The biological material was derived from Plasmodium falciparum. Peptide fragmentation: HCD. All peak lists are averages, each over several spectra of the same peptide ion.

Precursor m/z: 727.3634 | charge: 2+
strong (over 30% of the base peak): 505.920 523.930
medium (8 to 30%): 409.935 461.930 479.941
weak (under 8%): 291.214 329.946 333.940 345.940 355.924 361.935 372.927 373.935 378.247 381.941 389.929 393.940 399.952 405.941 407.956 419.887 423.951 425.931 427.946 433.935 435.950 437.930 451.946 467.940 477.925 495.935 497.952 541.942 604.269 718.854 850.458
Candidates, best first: {"[+144.1021]-TNEDMNNISK[+144.1021]": "highly likely, 90%"}
Formula: C53[13C]6H100N16[15N]2O22S
Order not fixed by the main ion series: T1-D4, M5-I8
Peak labels: 291.214 (y1); 378.247 (y2); 850.458 (y6); 604.269 (b4); 718.854 (p-NH3++)